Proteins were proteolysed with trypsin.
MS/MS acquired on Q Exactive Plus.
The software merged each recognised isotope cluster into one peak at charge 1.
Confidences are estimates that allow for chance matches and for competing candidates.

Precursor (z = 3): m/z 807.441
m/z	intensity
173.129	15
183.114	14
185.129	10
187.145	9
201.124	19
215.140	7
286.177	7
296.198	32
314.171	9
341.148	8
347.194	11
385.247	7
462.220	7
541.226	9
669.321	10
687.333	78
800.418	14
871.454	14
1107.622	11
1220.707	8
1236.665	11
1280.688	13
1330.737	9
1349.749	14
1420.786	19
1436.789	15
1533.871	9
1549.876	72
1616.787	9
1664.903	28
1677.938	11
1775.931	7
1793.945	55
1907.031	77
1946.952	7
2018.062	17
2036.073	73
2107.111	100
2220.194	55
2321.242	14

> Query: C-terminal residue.
Lysine (K)

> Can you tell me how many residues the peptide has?
23 residues in total.

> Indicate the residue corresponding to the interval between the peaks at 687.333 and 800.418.
The difference is 113.085, which corresponds to leucine or isoleucine (L/I), residue mass 113.084.

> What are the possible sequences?
VTLAELEDIRPGAALALPQDAEK
Chance of being right: 99%

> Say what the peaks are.
a(2) 173.13 | b(2)-H2O 183.11 | internal LA 185.13 | internal TL-CO 187.15 | b(2) 201.12 | internal TL 215.14 | internal TLA 286.18 | b(3)-H2O 296.20 | internal LAE 314.17 | internal PQD 341.15 | y(3) 347.19 | b(4) 385.25 | y(4) 462.22 | internal PQDAE 541.23 | y(6)-H2O 669.32 | y(6) 687.33 | y(7) 800.42 | y(13) 1280.69 | b(14) 1436.79 | b(15) 1549.88 | y(16) 1664.90 | y(17)-H2O 1775.93 | y(17) 1793.95 | y(18) 1907.03 | y(19)-H2O 2018.06 | y(19) 2036.07 | y(20) 2107.11 | y(21) 2220.19 | y(22) 2321.24

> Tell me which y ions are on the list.
y3, y4, y6, y7, y13, y16, y17, y18, y19, y20, y21 and y22.

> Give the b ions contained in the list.
b2, b4, b14 and b15.